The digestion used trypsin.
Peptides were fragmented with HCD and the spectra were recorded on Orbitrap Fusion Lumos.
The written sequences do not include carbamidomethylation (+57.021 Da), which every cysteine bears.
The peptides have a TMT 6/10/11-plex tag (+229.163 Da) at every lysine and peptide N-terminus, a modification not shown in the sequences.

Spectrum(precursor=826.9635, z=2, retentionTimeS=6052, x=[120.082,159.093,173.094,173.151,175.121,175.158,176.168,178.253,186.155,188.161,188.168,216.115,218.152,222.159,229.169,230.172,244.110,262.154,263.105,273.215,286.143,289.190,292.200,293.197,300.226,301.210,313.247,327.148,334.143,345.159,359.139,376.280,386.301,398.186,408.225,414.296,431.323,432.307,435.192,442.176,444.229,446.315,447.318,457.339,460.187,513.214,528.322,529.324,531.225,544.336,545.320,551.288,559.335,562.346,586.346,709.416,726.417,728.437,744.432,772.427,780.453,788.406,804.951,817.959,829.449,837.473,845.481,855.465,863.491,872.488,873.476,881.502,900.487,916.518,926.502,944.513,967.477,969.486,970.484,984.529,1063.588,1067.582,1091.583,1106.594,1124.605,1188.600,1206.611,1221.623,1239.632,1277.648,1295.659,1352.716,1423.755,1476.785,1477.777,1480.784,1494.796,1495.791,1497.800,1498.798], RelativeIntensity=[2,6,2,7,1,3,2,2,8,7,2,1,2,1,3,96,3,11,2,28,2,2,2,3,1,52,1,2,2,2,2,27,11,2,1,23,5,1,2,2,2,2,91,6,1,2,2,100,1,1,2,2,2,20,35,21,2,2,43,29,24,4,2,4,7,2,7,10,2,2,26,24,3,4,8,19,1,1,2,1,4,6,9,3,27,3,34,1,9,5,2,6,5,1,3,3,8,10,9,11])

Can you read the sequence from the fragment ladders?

The neutral mass calculated from the precursor m/z 826.9635 and charge 2+ is 1651.912 Da.

Here is the y series, read from the C-terminus and starting from water plus a proton (19.018):
y1 376.280: +357.262 = K(+229.16)
y2 447.318: +71.038 = A
y3 562.346: +115.028 = D
y4 709.416: +147.070 = F
y5 780.453: +71.037 = A
y6 881.502: +101.049 = T
y7 1067.582: +186.080 = W
y8 1124.605: +57.023 = G
y9 1239.632: +115.027 = D
y10 1352.716: +113.084 = L/I
The whole peptide (MH+) lies 300.20 above the last y ion, matching A with the terminal +229.16

In the b series, reading runs from the N-terminus and begins at a proton (1.007):
b1 301.210: +300.203 = A with the terminal +229.16
b2 414.296: +113.086 = L/I
b3 529.324: +115.028 = D
b4 586.346: +57.022 = G
b5 772.427: +186.081 = W
b6 873.476: +101.049 = T
b7 944.513: +71.037 = A
b8 1091.583: +147.070 = F
b9 1206.611: +115.028 = D
b10 1277.648: +71.037 = A
Delta mass, final b ion to full peptide (MH+ minus water): 357.26 = K(+229.16)

The peptide matched here is ALDGWTAFDAK; its mass is calculated as 1651.898 Da. Note that the steps do not separate L from I.

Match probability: 99%
Marked peaks: y1 +K 376.28 | y2 +A 447.32 | y3 +D 562.35 | y4 +F 709.42 | y5 +A 780.45 | y6 +T 881.50 | y7 +W 1067.58 | y8 +G 1124.61 | y9 +D 1239.63 | y10 +L 1352.72 | b1 +A 301.21 | b2 +L 414.30 | b3 +D 529.32 | b4 +G 586.35 | b5 +W 772.43 | b6 +T 873.48 | b7 +A 944.51 | b8 +F 1091.58 | b9 +D 1206.61 | b10 +A 1277.65 | y3-18 544.34 | y3-17 545.32 | y6-18 863.49 | y8-18 1106.59 | y9-18 1221.62 | b6-18 855.47 | b7-18 926.50 | b9-18 1188.60 | a1 273.22 | a2 386.30 | a5 744.43 | a6 845.48 | a7 916.52 | a8 1063.59 | p-18^2 817.96 | int(TA) 173.09 | int(GW-28) 216.12 | int(GW) 244.11 | int(FD) 263.11 | int(LDG) 286.14 | int(GWT-18) 327.15 | int(AFD) 334.14 | int(GWT) 345.16 | int(DGW) 359.14 | int(TAFD) 435.19 | int(DGWT) 460.19 | F immonium 120.08 | W immonium 159.09 | cleaved tag 230.17